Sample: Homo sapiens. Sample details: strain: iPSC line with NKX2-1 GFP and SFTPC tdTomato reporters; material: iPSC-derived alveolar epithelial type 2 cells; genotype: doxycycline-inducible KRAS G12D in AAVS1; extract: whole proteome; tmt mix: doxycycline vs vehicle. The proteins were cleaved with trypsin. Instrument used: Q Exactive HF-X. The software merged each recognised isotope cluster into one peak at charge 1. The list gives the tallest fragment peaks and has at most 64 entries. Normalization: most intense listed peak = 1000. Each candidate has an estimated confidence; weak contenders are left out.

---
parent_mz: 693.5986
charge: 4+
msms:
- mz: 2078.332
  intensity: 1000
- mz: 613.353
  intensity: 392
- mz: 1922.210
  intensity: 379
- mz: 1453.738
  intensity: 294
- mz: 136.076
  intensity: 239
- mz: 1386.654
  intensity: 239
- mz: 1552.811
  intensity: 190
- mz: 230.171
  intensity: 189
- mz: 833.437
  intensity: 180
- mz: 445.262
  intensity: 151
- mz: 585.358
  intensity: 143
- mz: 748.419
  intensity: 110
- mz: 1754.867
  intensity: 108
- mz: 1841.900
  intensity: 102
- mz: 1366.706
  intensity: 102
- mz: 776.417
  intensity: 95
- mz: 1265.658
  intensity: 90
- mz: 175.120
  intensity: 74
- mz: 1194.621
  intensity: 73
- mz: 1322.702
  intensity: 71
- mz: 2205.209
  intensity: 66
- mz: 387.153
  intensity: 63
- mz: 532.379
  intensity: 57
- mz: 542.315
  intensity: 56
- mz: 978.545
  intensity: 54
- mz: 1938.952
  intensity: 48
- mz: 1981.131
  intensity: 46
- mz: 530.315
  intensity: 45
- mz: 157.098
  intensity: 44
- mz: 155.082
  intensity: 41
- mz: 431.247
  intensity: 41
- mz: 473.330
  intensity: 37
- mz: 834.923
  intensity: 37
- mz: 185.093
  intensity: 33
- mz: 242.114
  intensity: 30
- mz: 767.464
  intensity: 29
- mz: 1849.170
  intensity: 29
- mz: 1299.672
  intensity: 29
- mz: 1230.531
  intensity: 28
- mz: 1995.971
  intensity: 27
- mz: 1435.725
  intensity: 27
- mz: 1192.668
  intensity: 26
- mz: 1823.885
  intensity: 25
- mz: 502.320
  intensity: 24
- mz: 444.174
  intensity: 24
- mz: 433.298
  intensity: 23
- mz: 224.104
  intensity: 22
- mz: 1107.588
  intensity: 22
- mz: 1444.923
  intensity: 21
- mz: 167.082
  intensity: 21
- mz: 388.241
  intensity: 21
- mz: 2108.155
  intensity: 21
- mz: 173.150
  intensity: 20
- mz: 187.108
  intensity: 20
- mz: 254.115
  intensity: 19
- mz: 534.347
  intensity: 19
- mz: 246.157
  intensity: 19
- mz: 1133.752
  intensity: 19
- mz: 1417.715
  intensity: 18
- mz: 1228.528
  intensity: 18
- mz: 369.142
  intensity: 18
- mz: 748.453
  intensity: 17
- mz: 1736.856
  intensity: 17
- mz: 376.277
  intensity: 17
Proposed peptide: [+229.1629]-TGGPAYGPSSDVSTASETESEK[+229.1629]R
Confidence: firm, 99%
Molecular formula: C110[13C]8H189N29[15N]2O45 | Error: -0.4 ppm | Matched intensity: 57% | Bonds covered: 18 of 22 | From protein: RNA-binding protein FXR2 (FXR2, P51116) | Position in protein: 438-460
Fragment ions: {"b5": 613.353, "y11": 1453.738, "imm. Y": 136.076, "y12": 1552.811, "intact tag": 230.171, "b7": 833.437, "b3": 445.262, "a5": 585.358, "a6": 748.419, "y14": 1754.867, "y15": 1841.900, "y10": 1366.706, "b6": 776.417, "y9": 1265.658, "y1": 175.120, "y8": 1194.621, "internal PSSD": 387.153, "y2": 532.379, "b4": 542.315, "y6": 978.545, "y16": 1938.952, "internal PS-CO": 157.098, "internal GP": 155.082, "internal PS": 185.093, "internal GPS": 242.114, "y17": 1995.971, "y11-H2O": 1435.725, "y15-H2O": 1823.885, "internal GPS-H2O": 224.104, "y7": 1107.588, "internal PS-H2O": 167.082, "b2": 388.241, "internal VS": 187.108, "y4": 748.453, "y14-H2O": 1736.856}